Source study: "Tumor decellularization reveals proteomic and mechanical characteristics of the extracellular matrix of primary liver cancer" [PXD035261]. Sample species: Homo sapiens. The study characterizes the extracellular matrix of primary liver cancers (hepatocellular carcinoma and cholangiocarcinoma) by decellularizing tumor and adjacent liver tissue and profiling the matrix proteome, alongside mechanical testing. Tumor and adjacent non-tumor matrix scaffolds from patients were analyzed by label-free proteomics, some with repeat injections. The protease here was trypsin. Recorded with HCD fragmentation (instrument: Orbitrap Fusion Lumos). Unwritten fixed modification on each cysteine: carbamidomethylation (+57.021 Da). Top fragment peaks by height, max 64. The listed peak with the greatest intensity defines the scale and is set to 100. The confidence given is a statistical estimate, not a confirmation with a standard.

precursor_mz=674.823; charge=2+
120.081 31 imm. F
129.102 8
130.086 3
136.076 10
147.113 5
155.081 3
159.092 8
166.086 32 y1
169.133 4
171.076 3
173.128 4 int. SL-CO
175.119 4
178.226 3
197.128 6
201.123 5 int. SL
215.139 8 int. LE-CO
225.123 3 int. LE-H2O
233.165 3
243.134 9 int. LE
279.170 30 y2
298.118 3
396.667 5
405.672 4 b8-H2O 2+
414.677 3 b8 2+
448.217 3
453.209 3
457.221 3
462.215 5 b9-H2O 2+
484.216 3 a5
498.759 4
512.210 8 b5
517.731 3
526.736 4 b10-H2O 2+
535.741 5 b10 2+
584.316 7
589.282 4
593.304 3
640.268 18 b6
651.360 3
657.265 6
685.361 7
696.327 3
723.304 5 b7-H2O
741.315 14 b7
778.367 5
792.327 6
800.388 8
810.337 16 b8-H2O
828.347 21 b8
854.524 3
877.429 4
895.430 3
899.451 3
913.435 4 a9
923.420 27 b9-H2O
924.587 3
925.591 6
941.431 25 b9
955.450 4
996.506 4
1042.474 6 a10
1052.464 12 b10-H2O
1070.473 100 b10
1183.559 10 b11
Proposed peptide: DGTTHQTSLELF (99%)
Modifications: none | Elemental formula: C58H89N15O22 | Calculated mass: 1347.6307 Da | Share of listed intensity explained: 71% | Cleavages seen: 7 of 11 | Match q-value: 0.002 | Protein match: Argininosuccinate synthase (ASS1, P00966) | Residues: 240-251 | Residues whose order the peaks leave open: D1-H5